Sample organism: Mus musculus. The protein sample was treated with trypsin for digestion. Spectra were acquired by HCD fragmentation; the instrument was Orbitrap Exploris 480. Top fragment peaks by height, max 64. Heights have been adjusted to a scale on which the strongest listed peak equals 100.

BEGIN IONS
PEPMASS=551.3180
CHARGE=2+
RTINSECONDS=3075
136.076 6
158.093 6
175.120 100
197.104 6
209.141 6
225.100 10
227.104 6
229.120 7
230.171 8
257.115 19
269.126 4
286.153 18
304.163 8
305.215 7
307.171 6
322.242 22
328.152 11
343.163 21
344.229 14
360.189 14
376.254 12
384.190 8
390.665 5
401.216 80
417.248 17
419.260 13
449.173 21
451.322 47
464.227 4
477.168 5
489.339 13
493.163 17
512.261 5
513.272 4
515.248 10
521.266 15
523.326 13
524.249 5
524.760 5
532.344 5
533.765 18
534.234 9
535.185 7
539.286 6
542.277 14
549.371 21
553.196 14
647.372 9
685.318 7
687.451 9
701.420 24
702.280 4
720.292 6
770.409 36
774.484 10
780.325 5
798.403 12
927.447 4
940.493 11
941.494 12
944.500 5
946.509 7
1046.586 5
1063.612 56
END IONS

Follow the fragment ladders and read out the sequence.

The precursor appears at m/z 551.3180 with charge 2+; its neutral mass is 1100.621 Da.

y series, read from the C-terminus, beginning at water plus a proton (19.018):
y1 175.120: +156.102 = R
y2 304.163: +129.043 = E
y3 401.216: +97.053 = P
Last y ion to MH+: 700.41 = a gap that this step does not resolve

b series, N-terminal residue first, counted from a proton (1.007):
b1 376.254: +375.247 = A with the terminal +304.21
b2 489.339: +113.085 = L/I
b4 701.420: +212.081 = a gap, perhaps D + P
Remaining mass between the last b ion and MH+ - H2O: 382.20 = a gap that this step does not resolve

Result: (tmtpro)-AL{212.081}PER, incomplete where a mass is shown. L is written for L/I.

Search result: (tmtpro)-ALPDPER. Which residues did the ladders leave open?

212.081 Da is PD, whose residues add up to 212.080.
Total: 1100.615 Da calculated, 1100.621 Da from the precursor.

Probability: 0.90
Identified fragments:
ion	m/z
y1-17	158.09
y1	175.12
y2-18	286.15
y2	304.16
tag ion	305.22
b1	376.25
y3-17	384.19
y3	401.22
b2	489.34
b4	701.42